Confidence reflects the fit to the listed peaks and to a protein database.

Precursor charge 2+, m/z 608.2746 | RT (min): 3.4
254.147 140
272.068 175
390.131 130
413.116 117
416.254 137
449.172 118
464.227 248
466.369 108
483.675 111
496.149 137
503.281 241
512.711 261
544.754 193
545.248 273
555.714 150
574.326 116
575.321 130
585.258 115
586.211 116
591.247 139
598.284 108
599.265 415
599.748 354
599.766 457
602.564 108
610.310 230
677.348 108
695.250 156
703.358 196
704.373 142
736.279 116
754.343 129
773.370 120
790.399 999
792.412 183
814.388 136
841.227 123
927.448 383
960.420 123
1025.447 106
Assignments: b_2-NH3+ 272.068, y_3+ 416.254, y_8++ 464.227, b_4-NH3+ 496.149, y_4+ 503.281, y_5+ 574.326, prec-H2O++ 599.265, prec-NH3++ 599.748, prec-H2O++ iso1 599.766, b_6-H2O+ 695.250, y_6+ 703.358, y_7-NH3+ 773.370, y_7+ 790.399, y_8+ 927.448
Possible sequences: {"QC[+57.0215]HSEASLQR": "85%"}
PTMs: carbamidomethylation on C2; Molecular formula: C47H78N18O18S; Calculated monoisotopic mass: 1214.5462 Da; Cleavages seen: 6 of 9; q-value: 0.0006; Neutral mass: 1214.535 Da; Cleavage: one end was not made by the enzyme; Stretches of unproven order: Q1-C2, L8-R10

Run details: Experimental condition: organism: Macaca fascicularis; material: sperm. Protease used: trypsin. The experiment used timsTOF Pro as its mass spectrometer.